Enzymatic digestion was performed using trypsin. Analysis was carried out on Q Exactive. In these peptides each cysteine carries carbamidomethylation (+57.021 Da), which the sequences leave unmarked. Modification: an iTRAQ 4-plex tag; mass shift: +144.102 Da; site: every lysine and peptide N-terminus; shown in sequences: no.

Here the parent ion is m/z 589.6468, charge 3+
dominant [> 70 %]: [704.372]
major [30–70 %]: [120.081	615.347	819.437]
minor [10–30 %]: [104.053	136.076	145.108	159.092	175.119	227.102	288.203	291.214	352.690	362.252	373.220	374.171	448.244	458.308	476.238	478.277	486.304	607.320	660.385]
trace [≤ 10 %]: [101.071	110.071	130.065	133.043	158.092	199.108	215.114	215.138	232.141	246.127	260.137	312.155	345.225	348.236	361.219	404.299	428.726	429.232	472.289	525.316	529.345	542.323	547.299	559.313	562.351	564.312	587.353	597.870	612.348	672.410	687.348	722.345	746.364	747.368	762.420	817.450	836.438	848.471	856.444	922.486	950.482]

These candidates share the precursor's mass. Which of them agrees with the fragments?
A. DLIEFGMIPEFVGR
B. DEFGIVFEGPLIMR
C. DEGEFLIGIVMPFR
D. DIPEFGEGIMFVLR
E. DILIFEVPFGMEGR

Which one? A, DLIEFGMIPEFVGR.

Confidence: 99%
Ion assignments: 175.119 y1, 232.141 y2, 478.277 y4, 607.320 y5, 704.372 y6, 352.690 y6++, 817.450 y7, 260.137 b1, 373.220 b2, 486.304 b3, 615.347 b4, 762.420 b5, 819.437 b6, 950.482 b7, 158.092 y1-NH3, 215.114 y2-NH3, 687.348 y6-NH3, 345.225 a2, 458.308 a3, 587.353 a4, 922.486 a7, 199.108 internal PE-CO, 227.102 internal PE, 374.171 internal PEF, 104.053 imm(M), 120.081 imm(F), 145.108 whole tag